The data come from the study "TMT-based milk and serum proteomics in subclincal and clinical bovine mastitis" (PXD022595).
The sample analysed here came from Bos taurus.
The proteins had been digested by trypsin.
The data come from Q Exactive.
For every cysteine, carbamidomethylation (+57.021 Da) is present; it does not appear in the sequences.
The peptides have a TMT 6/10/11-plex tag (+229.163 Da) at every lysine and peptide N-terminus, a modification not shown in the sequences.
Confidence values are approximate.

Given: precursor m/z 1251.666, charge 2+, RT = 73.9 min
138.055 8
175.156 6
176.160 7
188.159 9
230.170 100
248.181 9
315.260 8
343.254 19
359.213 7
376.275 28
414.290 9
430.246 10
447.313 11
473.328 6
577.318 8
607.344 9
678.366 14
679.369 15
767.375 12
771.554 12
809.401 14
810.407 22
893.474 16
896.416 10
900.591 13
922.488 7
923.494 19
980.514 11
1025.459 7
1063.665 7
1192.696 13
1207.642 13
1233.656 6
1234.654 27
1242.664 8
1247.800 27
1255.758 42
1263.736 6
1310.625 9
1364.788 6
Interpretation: LAKEYEATLEECCAK, almost certain
PTMs: only the fixed ones
Elemental formula: C100[13C]12H183N22[15N]3O34S2
Intensity explained: 48%
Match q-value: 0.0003
From protein: Albumin (ALB, P02769)
Position in protein: 372-386
Organism: Bos taurus
Measured neutral mass: 2501.317 Da
Annotation: {"230.170": "cleaved tag", "315.260": "a(1)", "343.254": "b(1)", "376.275": "y(1)", "414.290": "b(2)", "447.313": "y(2)", "607.344": "y(3)", "767.375": "y(4)", "771.554": "b(3)", "896.416": "y(5)", "900.591": "b(4)", "1025.459": "y(6)", "1063.665": "b(5)", "1192.696": "b(6)", "1242.664": "prec-H2O^2", "1263.736": "b(7)", "1310.625": "y(9)", "1364.788": "b(8)"}